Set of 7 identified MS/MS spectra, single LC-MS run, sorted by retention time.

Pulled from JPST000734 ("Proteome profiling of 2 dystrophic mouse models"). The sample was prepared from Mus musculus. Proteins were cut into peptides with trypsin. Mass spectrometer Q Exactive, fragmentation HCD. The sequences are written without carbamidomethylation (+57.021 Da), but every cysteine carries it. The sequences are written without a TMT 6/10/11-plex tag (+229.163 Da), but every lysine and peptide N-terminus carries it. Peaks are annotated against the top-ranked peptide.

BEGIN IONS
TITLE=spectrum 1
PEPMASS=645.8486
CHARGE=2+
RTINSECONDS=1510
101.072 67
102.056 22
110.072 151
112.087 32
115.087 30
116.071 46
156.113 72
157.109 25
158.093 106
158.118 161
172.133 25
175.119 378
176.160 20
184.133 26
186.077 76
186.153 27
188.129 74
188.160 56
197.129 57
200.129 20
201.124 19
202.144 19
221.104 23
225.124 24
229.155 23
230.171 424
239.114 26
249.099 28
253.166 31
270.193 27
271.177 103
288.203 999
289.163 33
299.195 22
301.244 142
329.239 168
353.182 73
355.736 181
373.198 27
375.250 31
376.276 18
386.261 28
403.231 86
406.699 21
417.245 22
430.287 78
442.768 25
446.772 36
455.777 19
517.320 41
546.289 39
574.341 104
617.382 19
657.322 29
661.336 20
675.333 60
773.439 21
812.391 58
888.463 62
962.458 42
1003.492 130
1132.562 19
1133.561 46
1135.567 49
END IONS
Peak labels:
175.119: y1 +R
288.203: y2 +L
403.231: y3 +D
962.458: y9
329.239: b1 +V
430.287: b2 +T
517.320: b3 +S
574.341: b4 +G
773.439: b6 +AQ
888.463: b7 +D
1003.492: b8 +D
157.109: y1-H2O
158.093: y1-NH3
270.193: y2-H2O
271.177: y2-NH3
301.244: a1
101.072: immonium Q
112.087: immonium R-NH3
230.171: whole tag
Proposed peptides: {"VTSGAQDDLR": 0.99}
Chemical formula: C50[13C]4H92N15[15N]O20 | Calculated mass: 1289.6778 Da | Mass error: +3.7 ppm | Matched intensity: 61% | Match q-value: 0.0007 | Taxon: Mus musculus

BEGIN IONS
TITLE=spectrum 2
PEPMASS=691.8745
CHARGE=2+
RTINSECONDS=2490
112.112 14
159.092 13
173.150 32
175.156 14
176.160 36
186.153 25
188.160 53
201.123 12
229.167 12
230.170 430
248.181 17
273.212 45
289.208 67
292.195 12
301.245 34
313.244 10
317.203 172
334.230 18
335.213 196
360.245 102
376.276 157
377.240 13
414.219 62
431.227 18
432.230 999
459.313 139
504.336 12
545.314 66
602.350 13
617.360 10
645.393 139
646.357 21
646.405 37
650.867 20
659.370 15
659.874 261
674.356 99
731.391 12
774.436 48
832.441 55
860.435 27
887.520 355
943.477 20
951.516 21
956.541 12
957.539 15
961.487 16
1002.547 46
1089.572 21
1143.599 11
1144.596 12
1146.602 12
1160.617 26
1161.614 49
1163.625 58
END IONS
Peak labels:
376.276: y1 +K
951.516: y5
317.203: b1 +S
432.230: b2 +D
545.314: b3 +L
674.356: b4 +E
860.435: b5 +W
459.313: y2-CH4SO
645.393: y3-CH4SO
774.436: y4-CH4SO
887.520: y5-CH4SO
1002.547: y6-CH4SO
414.219: b2-H2O
943.477: b6-CH4SO
289.208: a1
646.357: a4
832.441: a5
659.874: prec-CH4SO 2+
159.092: immonium W
230.170: whole tag
Proposed peptides: {"SDLEWM[Oxidation]K": 0.99}
Chemical formula: C56[13C]8H101N11[15N]2O18S | Calculated mass: 1381.7317 Da | Mass error: +2.0 ppm | Matched intensity: 76% | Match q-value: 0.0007 | Taxon: Mus musculus

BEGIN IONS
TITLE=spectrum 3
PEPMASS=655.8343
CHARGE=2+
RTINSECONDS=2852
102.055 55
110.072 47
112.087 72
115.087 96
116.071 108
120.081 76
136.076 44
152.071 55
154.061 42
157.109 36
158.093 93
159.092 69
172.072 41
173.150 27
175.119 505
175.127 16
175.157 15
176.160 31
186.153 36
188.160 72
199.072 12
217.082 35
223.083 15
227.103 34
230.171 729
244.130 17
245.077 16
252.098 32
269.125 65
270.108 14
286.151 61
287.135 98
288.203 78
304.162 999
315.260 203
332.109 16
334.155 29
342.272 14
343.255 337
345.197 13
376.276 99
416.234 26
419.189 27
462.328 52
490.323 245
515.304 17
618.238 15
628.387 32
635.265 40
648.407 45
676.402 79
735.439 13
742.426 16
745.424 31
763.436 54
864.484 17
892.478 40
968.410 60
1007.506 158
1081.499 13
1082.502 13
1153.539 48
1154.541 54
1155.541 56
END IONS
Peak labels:
175.119: y1 +R
304.162: y2 +E
419.189: y3 +D
635.265: y5 +SE
968.410: y7 +FW
343.255: b1 +L
490.323: b2 +F
676.402: b3 +W
763.436: b4 +S
892.478: b5 +E
1007.506: b6 +D
157.109: y1-H2O
158.093: y1-NH3
286.151: y2-H2O
287.135: y2-NH3
618.238: y5-NH3
745.424: b4-H2O
315.260: a1
462.328: a2
648.407: a3
735.439: a4
864.484: a5
199.072: internal-SE-H2O
217.082: internal-SE
245.077: internal-ED
332.109: internal-SED
334.155: internal-FW
102.055: immonium E
112.087: immonium R-NH3
120.081: immonium F
159.092: immonium W
230.171: whole tag
Proposed peptides: {"LFWSEDER": 0.99}
Chemical formula: C57[13C]4H88N13[15N]O18 | Calculated mass: 1309.6506 Da | Mass error: +2.7 ppm | Matched intensity: 77% | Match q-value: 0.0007 | Taxon: Mus musculus

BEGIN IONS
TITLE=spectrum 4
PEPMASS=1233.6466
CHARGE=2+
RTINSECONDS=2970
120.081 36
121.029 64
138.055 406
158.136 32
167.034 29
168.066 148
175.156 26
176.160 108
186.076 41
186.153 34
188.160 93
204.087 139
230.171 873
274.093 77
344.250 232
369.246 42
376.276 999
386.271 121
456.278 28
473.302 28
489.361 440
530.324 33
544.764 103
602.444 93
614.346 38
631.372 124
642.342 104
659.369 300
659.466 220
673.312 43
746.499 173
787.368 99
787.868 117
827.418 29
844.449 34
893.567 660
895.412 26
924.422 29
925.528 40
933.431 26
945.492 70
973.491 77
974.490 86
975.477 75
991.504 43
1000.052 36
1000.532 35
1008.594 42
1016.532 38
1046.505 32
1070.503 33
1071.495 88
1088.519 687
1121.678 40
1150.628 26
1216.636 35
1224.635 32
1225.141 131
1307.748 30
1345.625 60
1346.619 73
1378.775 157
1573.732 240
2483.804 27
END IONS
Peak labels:
376.276: y1 +K
489.361: y2 +L
602.444: y3 +L
659.466: y4 +G
746.499: y5 +S
893.567: y6 +F
1008.594: y7 +D
1121.678: y8 +L
1307.748: y10 +GE
1378.775: y11 +A
386.271: b1 +R
473.302: b2 +S
530.324: b3 +G
659.369: b4 +E
844.449: b6 +GQ
973.491: b7 +E
1088.519: b8 +D
1345.625: b11 +AGE
673.312: b11 2+
1573.732: b13 +LD
787.368: b13 2+
456.278: b2-NH3
642.342: b4-NH3
827.418: b6-NH3
1070.503: b8-H2O
1071.495: b8-NH3
895.412: b15-H2O 2+
924.422: b16-NH3 2+
631.372: a4
945.492: a7
1224.635: prec-H2O 2+
1225.141: prec-NH3 2+
120.081: immonium F
230.171: whole tag
787.868: b13 2+ isotope
974.490: b7 isotope
1346.619: b11 isotope
Proposed peptides: {"RSGEGQEDAGELDFSGLLK": 0.99}
Chemical formula: C100[13C]8H174N26[15N]2O37 | Calculated mass: 2465.2804 Da | Mass error: -0.7 ppm | Matched intensity: 76% | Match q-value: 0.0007 | Taxon: Mus musculus

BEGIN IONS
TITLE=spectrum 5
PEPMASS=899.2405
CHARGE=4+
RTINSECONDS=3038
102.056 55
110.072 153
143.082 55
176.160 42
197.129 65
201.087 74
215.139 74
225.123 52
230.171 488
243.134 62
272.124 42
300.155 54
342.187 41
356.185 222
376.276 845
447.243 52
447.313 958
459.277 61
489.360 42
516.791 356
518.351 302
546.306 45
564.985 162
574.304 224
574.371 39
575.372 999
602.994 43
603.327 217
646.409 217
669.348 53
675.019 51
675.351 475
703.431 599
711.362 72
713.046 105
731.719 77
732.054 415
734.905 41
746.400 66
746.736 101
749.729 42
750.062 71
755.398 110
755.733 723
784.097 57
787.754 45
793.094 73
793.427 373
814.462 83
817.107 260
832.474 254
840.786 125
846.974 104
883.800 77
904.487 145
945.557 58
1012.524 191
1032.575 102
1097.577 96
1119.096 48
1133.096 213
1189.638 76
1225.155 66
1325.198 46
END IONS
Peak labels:
376.276: y1 +K
447.313: y2 +A
518.351: y3 +A
575.372: y4 +G
646.409: y5 +A
703.431: y6 +G
832.474: y7 +E
945.557: y8 +I
459.277: b4 2+
1032.575: b5 +D
516.791: b5 2+
846.974: b9 2+
564.985: b9 3+
904.487: b10 2+ +D
603.327: b10 3+
1012.524: b12 2+ +TD
675.351: b12 3+
713.046: b13 3+ +L
1097.577: b14 2+ +G
732.054: b14 3+
1133.096: b15 2+ +A
755.733: b15 3+
1189.638: b16 2+ +L
793.427: b16 3+
1225.155: b17 2+ +A
817.107: b17 3+
840.786: b18 3+ +A
1325.198: b19 2+ +E
883.800: b19 3+
814.462: y7-H2O
143.082: internal-AA
201.087: internal-AE
215.139: internal-EI-CO
225.123: internal-EI-H2O
243.134: internal-EI
272.124: internal-AAE
300.155: internal-IEG
102.056: immonium E
230.171: whole tag
Proposed peptides: {"NKSEDSTKDDTDLGALAAEIEGAGAAK": 0.99}
Chemical formula: C141[13C]16H261N35[15N]4O55 | Calculated mass: 3592.9243 Da | Mass error: +2.4 ppm | Matched intensity: 84% | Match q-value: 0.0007 | Taxon: Mus musculus

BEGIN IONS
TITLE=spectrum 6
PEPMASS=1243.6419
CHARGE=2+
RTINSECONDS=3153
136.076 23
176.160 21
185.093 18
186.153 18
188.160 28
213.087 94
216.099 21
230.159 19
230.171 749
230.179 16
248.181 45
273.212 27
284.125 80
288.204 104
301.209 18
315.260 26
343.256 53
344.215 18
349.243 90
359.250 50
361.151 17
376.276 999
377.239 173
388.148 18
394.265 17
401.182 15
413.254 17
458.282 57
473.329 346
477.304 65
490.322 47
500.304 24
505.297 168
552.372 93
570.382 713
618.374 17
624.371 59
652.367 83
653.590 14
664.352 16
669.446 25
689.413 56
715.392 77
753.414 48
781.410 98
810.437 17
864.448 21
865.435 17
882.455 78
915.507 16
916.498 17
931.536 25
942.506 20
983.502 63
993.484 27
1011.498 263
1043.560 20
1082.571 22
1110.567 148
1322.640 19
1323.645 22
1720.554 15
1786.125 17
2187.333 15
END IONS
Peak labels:
376.276: y1 +K
473.329: y2 +P
570.382: y3 +P
669.446: y4 +V
377.239: b1 +F
505.297: b2 +Q
652.367: b3 +F
781.410: b4 +E
882.455: b5 +T
1011.498: b6 +E
1110.567: b7 +V
1322.640: b9 +PD
359.250: y1-NH3
552.372: y3-H2O
864.448: b5-H2O
865.435: b5-NH3
993.484: b6-H2O
349.243: a1
477.304: a2
624.371: a3
753.414: a4
983.502: a6
1082.571: a7
185.093: internal-PD-CO
213.087: internal-PD
284.125: internal-PDA
136.076: immonium Y
230.171: whole tag
1323.645: b9 isotope
Proposed peptides: {"FQFETEVPDAYNM[Oxidation]VPPK": 0.99}
Chemical formula: C109[13C]8H174N22[15N]2O33S | Calculated mass: 2485.2605 Da | Mass error: +3.5 ppm | Matched intensity: 83% | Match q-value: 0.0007 | Taxon: Mus musculus

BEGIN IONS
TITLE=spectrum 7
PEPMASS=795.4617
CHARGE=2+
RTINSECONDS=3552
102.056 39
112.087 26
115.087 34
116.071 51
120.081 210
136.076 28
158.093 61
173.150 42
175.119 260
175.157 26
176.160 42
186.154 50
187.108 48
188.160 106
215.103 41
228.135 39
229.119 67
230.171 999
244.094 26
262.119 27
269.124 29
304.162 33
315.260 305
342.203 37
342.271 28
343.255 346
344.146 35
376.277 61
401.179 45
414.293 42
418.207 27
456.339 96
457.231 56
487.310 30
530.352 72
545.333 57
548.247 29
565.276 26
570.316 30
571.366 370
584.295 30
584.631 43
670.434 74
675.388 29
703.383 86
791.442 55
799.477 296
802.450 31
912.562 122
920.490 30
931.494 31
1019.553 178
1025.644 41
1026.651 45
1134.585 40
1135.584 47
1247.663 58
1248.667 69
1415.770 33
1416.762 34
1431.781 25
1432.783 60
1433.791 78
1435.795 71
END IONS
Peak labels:
175.119: y1 +R
304.162: y2 +E
418.207: y3 +N
565.276: y4 +F
791.442: y6 +II
920.490: y7 +E
1019.553: y8 +V
1134.585: y9 +D
1247.663: y10 +L
343.255: b1 +I
456.339: b2 +L
571.366: b3 +D
670.434: b4 +V
799.477: b5 +E
912.562: b6 +I
1025.644: b7 +I
158.093: y1-NH3
401.179: y3-NH3
548.247: y4-NH3
315.260: a1
187.108: internal-DV-CO
215.103: internal-DV
229.119: internal-LD
244.094: internal-NE
262.119: internal-FN
342.203: internal-VEI
344.146: internal-DVE
457.231: internal-LDVE
102.056: immonium E
112.087: immonium R-NH3
120.081: immonium F
230.171: whole tag
1026.651: b7 isotope
1135.584: y9 isotope
1248.667: y10 isotope
Proposed peptides: {"ILDVEIIFNER": 0.99}
Chemical formula: C70[13C]4H121N16[15N]O21 | Calculated mass: 1588.9027 Da | Mass error: +3.8 ppm | Matched intensity: 76% | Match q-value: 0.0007